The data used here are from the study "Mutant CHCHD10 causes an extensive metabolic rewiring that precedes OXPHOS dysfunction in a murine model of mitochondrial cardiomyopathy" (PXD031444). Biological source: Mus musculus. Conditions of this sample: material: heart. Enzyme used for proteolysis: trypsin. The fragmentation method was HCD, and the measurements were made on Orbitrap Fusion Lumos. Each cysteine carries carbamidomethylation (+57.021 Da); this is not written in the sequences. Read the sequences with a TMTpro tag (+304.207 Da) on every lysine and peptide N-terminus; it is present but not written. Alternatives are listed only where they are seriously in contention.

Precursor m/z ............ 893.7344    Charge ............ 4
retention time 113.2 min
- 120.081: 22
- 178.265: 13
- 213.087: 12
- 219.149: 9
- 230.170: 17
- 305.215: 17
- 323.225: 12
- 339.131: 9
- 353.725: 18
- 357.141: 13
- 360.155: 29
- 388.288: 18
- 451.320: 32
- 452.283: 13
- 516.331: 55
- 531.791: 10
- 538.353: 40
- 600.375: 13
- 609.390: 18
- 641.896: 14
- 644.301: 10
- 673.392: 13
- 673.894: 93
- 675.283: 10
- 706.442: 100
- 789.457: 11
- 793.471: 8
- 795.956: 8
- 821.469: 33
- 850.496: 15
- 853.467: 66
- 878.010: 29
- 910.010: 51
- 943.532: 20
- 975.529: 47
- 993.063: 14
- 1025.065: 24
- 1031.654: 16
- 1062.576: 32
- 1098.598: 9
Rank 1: FFKPAM(+15.99)PFDLMVFVTNPDGSPASK
Est. probability: 99%
PTMs: oxidation on M6
Formula: C148[13C]21H258N30[15N]6O43S2
Calculated mass: 3570.9077 Da
Bonds covered: 17 of 23
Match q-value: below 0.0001
Observed mass: 3570.908 Da
Order not fixed by the main ion series: F2-K3, P4-A5, P7-F8, V14-N16, P17-D18
Ion assignments:
- 120.081: 22 "immonium F"
- 178.265: 13 "?"
- 213.087: 12 "int(PD)"
- 219.149: 9 "?"
- 230.170: 17 "?"
- 305.215: 17 "whole tag"
- 323.225: 12 "?"
- 339.131: 9 "?"
- 353.725: 18 "y4 2+"
- 357.141: 13 "int(PDGS)"
- 360.155: 29 "int(PFD)"
- 388.288: 18 "?"
- 451.320: 32 "y1"
- 452.283: 13 "b1"
- 516.331: 55 "b3 2+"
- 531.791: 10 "y8 2+"
- 538.353: 40 "y2"
- 600.375: 13 "b5 2+"
- 609.390: 18 "y3"
- 641.896: 14 "?"
- 644.301: 10 "?"
- 673.392: 13 "?"
- 673.894: 93 "b6 2+"
- 675.283: 10 "int(PAM(+15.99)PFD)"
- 706.442: 100 "y4"
- 789.457: 11 "?"
- 793.471: 8 "y5"
- 795.956: 8 "b8 2+"
- 821.469: 33 "?"
- 850.496: 15 "y6"
- 853.467: 66 "b9 2+"
- 878.010: 29 "?"
- 910.010: 51 "b10 2+"
- 943.532: 20 "?"
- 975.529: 47 "b11 2+"
- 993.063: 14 "?"
- 1025.065: 24 "b12 2+"
- 1031.654: 16 "b3"
- 1062.576: 32 "y8"
- 1098.598: 9 "b13 2+"